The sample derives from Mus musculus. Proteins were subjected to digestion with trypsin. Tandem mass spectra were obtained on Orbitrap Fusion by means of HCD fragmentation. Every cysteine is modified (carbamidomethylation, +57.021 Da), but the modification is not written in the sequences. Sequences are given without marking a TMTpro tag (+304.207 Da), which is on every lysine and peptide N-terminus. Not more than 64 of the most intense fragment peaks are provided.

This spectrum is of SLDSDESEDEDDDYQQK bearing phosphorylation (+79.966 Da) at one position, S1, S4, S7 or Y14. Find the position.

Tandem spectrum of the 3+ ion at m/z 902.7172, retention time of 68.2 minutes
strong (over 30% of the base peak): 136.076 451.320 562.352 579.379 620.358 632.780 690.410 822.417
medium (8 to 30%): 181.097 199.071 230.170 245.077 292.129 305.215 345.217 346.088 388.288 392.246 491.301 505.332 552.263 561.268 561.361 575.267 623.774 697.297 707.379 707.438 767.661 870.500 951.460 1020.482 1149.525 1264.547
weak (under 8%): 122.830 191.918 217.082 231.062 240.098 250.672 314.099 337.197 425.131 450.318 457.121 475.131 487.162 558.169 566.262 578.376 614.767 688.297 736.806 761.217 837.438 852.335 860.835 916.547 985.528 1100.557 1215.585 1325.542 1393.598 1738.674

A fit to b5 at 822.417 and b6 at 951.460 is obtained with S7 and not with S4. The fragment evidence, b3 at 620.358, b5 at 822.417 and b6 at 951.460, agrees with S7 but not with S1. The observation of y4 at 870.500, y5 at 985.528 and y6 at 1100.557 is consistent with S7 and inconsistent with Y14. SLDSDES[+79.9663]EDEDDDYQQK, modified at S7.

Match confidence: secure
Peak assignments:
| m/z | ion |
|---|---|
| 451.320 | y1 |
| 579.379 | y2 |
| 707.438 | y3 |
| 870.500 | y4 |
| 985.528 | y5 |
| 1100.557 | y6 |
| 1215.585 | y7 |
| 392.246 | b1 |
| 505.332 | b2 |
| 620.358 | b3 |
| 822.417 | b5 |
| 951.460 | b6 |
| 562.352 | y2-NH3 |
| 690.410 | y3-NH3 |
| 1020.482 | b7-H3PO4 |
| 1149.525 | b8-H3PO4 |
| 1264.547 | b9-H3PO4 |
| 1393.598 | b10-H3PO4 |
| 1738.674 | b13-H3PO4 |
| 217.082 | int. DE-CO |
| 231.062 | int. DD |
| 245.077 | int. DE |
| 292.129 | int. YQ |
| 346.088 | int. DDD |
| 475.131 | int. DEDD |
| 136.076 | imm. Y |
| 305.215 | cleaved tag |